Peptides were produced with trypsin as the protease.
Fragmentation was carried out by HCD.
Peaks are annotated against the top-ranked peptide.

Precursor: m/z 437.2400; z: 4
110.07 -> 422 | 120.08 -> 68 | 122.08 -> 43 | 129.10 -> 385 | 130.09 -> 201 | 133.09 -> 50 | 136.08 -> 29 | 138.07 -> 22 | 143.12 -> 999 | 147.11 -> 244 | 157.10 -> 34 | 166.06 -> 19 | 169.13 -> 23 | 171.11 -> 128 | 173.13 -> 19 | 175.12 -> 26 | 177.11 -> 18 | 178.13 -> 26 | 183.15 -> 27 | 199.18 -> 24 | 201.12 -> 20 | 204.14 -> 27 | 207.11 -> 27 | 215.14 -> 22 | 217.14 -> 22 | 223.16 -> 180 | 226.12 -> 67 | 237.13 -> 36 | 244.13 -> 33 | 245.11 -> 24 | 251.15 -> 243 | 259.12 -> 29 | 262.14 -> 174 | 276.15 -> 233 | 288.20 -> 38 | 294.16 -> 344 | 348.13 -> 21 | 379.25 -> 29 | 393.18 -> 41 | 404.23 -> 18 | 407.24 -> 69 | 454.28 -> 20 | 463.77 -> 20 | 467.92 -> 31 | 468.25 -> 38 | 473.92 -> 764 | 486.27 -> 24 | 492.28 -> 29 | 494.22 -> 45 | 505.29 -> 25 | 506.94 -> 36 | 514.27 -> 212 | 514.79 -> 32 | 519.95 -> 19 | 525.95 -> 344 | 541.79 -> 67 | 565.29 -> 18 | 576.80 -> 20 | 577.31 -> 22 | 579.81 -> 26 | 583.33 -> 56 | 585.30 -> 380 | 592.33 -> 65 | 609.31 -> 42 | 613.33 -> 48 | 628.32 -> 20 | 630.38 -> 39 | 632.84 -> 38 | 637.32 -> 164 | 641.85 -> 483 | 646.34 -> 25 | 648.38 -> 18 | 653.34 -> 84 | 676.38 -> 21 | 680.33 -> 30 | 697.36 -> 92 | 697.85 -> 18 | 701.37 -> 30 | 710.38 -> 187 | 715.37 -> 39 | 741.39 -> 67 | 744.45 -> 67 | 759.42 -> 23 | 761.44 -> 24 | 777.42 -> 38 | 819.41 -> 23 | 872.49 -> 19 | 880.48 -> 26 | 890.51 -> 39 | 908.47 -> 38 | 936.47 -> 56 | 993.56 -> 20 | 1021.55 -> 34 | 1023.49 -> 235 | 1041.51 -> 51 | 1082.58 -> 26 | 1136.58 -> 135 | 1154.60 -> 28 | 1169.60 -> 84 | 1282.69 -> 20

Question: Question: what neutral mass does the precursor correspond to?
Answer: 1744.931 Da, from (m/z − 1.00728) × 4.

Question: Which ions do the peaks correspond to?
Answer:
* 110.07 = Imm-H
* 120.08 = Imm-F
* 129.10 = y1-H2O
* 130.09 = y1-NH3
* 143.12 = a2
* 147.11 = y1
* 157.10 = internal GV
* 171.11 = b2
* 173.13 = internal LS-CO
* 201.12 = internal LS
* 223.16 = internal HL-CO
* 237.13 = internal VH
* 244.13 = y2-H2O
* 245.11 = y2-NH3
* 251.15 = internal HL
* 262.14 = y2
* 294.16 = internal GVH
* 348.13 = internal TMD
* 407.24 = internal LGVH
* 468.25 = y8^2
* 473.92 = y12^3
* 506.94 = y13^3
* 525.95 = y14^3
* 541.79 = y9^2
* 585.30 = y10^2
* 632.84 = y11-H2O^2
* 641.85 = y11^2
* 680.33 = y6
* 701.37 = y12-H2O^2
* 710.38 = y12^2
* 819.41 = y7-NH3
* 1169.60 = y10
* 1282.69 = y11

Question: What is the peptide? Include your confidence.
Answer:
1. GLGVHLSFVRSVTMDK (very strong, 99%)

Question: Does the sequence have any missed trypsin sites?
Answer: 1, namely after R10.